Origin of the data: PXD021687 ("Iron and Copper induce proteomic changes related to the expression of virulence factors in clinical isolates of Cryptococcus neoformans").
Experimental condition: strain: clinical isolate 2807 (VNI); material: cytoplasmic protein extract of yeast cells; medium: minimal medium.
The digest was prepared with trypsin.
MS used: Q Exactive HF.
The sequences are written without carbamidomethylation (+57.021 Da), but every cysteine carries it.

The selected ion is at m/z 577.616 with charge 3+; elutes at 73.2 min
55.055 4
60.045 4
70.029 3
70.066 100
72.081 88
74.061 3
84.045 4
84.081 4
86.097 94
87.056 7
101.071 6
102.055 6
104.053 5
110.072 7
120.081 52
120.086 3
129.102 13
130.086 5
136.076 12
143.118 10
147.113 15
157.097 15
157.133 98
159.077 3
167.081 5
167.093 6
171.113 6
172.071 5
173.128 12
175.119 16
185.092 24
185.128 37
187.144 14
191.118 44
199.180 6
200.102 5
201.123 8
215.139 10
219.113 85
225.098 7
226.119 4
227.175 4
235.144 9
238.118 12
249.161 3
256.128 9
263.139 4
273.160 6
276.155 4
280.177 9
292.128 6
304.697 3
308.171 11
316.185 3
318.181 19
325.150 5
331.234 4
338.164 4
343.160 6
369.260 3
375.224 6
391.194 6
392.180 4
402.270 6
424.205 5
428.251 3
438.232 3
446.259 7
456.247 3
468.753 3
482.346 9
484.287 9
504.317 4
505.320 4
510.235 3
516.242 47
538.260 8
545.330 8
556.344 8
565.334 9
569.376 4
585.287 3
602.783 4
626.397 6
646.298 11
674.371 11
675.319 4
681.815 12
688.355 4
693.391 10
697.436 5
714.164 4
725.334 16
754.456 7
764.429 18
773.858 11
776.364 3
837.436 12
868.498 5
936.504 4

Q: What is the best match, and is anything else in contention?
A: ALPSASIEDATHFTDR (near certain, 99%)

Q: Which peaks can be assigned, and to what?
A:
* 60.045 = Imm-S
* 70.066 = Imm-P
* 74.061 = Imm-T
* 84.045 = Imm-E-18
* 86.097 = Imm-L/I
* 102.055 = Imm-E
* 110.072 = Imm-H
* 120.081 = Imm-F
* 157.133 = a2
* 175.119 = y1
* 185.128 = b2
* 238.118 = PSA-18 internal
* 256.128 = PSA internal
* 338.164 = y5^2
* 343.160 = PSAS internal
* 391.194 = y3
* 424.205 = y7^2
* 456.247 = PSASI internal
* 516.242 = y14^3
* 538.260 = y4
* 585.287 = PSASIE internal
* 602.783 = y10^2
* 646.298 = y11^2
* 675.319 = y5
* 681.815 = y12^2
* 725.334 = y13^2
* 773.858 = y14^2
* 776.364 = y6